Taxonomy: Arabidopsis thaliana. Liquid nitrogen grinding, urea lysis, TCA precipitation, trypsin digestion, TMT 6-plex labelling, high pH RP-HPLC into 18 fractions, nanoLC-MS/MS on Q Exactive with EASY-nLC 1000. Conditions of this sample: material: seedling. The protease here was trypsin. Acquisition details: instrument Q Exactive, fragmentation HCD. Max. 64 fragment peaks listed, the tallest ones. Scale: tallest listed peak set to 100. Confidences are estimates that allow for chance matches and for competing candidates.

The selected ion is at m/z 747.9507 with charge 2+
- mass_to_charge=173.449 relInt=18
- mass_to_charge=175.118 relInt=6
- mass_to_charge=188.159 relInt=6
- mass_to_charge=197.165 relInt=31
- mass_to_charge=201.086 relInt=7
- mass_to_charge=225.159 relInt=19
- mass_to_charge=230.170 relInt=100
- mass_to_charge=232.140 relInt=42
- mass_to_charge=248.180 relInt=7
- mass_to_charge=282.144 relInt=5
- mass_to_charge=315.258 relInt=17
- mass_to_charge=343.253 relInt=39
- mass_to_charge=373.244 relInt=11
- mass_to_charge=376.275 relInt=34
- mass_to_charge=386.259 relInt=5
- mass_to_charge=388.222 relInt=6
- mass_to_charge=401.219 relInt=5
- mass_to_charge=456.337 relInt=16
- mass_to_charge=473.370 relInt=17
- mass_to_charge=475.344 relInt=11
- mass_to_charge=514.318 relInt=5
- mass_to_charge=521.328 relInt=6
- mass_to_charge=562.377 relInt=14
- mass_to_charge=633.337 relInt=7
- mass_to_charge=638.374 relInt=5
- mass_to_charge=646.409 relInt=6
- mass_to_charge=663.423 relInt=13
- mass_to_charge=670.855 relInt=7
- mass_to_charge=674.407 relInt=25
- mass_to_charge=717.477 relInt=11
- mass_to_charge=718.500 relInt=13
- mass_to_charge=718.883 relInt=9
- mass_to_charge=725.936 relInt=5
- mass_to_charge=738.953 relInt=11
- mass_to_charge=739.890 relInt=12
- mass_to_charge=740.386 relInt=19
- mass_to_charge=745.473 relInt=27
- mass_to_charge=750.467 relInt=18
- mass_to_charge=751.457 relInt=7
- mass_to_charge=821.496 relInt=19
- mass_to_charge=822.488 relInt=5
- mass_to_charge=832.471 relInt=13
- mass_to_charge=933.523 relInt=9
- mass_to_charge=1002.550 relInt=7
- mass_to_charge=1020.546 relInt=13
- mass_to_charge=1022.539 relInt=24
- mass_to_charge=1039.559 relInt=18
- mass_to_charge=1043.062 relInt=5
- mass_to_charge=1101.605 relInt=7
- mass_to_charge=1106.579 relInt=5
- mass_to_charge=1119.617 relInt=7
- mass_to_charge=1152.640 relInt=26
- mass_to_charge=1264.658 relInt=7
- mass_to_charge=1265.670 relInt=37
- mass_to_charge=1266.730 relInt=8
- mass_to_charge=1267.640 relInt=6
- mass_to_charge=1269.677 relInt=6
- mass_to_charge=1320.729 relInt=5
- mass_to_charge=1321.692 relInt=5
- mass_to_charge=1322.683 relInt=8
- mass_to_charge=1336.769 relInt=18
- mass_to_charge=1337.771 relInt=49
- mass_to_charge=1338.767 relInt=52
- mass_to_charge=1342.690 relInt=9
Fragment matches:
whole tag	230.170
a1	315.258
b1	343.253
y1	376.275
b2	456.337
y2	475.344
y3	562.377
a3	646.409
y4	663.423
b3	674.407
p-H2O^2	738.953
y6	821.496
b5	832.471
b6	933.523
b7-H2O	1002.550
b7	1020.546
y7-NH3	1022.539
y7	1039.559
b8-H2O	1101.605
b8	1119.617
y8	1152.640
Proposed peptide: (+229.16)-LLW(+31.99)ASTSVK(+229.16)
Probability correct: 0.90
Calculated mass: 1493.8859 Da; Mass error: +0.6 ppm; Share of listed intensity explained: 43%; Bond coverage: 7 of 8; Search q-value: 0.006; Observed mass: 1493.887 Da